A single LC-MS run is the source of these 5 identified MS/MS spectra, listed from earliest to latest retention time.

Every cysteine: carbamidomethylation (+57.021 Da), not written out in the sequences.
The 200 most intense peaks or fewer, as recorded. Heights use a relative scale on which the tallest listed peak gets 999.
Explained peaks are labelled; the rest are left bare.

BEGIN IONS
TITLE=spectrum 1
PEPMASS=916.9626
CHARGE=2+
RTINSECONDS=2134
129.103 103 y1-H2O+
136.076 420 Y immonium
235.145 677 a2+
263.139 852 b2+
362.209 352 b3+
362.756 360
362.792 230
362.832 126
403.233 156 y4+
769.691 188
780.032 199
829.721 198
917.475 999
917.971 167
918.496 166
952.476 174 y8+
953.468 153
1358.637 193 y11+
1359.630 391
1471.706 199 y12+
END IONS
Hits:
- YVVLDYQYKEEGAQK [fairly high]
PTMs: none | Calculated mass: 1831.8992 Da | From protein: Cofilin-1A (cofA, P0DJ26)

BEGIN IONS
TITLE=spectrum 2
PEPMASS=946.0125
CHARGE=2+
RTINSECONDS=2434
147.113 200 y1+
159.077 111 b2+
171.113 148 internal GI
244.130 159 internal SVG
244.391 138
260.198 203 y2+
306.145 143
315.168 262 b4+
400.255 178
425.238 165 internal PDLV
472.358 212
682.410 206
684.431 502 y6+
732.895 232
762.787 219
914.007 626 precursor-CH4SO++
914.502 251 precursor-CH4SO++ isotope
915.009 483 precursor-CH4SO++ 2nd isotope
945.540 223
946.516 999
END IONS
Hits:
- ASVGISNM(+15.99)GVM(+15.99)KPDLVIK [fairly high]
PTMs: oxidation on M8 and oxidation on M11 | Calculated mass: 1889.9955 Da | From protein: V-type proton ATPase proteolipid subunit (vatP, P54642)

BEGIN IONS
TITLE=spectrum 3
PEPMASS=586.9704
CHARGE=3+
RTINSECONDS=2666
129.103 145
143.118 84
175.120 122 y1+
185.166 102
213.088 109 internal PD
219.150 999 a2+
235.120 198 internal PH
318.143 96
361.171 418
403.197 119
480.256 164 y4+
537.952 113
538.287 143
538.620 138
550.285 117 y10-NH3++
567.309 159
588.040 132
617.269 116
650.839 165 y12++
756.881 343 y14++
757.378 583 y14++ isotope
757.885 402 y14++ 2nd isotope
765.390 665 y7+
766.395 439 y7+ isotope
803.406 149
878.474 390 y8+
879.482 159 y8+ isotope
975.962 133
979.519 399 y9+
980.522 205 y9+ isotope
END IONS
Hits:
- FVPDSPHTIGVEFGTR [fairly high]
PTMs: none | Calculated mass: 1757.8737 Da | From protein: Ras-related protein Rab-14 (rab14, P36410)

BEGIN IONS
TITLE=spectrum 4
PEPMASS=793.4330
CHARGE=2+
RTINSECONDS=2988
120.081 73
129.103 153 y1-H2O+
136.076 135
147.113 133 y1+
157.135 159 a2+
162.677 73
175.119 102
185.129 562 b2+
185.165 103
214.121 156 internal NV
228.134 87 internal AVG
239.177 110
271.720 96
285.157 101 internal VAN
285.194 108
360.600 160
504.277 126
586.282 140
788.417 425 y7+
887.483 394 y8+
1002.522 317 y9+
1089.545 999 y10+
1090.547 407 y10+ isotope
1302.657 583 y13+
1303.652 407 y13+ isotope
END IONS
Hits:
- LAVGGVSDVANVDLEK [fairly high]
PTMs: none | Calculated mass: 1584.8359 Da | From protein: HIT domain-containing protein (DDB_G0289439, Q54HJ0)

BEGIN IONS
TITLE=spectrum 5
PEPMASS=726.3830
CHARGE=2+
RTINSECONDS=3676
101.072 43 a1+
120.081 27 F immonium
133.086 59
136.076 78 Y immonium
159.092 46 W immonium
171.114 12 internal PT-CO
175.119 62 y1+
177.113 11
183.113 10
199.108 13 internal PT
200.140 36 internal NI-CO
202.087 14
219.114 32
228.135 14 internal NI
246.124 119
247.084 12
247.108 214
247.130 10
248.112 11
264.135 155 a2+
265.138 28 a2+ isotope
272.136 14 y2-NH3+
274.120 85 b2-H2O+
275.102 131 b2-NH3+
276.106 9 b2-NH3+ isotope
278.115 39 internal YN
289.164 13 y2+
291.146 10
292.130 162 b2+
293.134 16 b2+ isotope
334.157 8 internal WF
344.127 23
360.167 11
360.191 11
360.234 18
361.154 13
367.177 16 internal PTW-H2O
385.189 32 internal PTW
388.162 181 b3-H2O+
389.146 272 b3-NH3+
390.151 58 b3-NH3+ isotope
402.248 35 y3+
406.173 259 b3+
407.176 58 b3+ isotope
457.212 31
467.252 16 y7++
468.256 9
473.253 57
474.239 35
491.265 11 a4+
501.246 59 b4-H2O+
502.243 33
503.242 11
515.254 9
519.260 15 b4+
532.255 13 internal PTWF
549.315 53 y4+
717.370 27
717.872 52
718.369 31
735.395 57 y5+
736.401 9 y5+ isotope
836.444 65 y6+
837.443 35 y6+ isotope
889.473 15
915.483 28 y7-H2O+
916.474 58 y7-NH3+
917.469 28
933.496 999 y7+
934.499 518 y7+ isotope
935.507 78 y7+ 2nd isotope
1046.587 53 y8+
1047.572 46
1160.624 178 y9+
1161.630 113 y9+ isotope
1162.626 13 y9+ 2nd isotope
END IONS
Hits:
- QYNIPTWFLNR [high]
PTMs: none | Calculated mass: 1450.7357 Da | From protein: Small ribosomal subunit protein uS13 (rps18, Q869U7)

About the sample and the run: The sample comes from Dictyostelium discoideum. Proteolysis was carried out with trypsin. Measured on Q Exactive (HCD).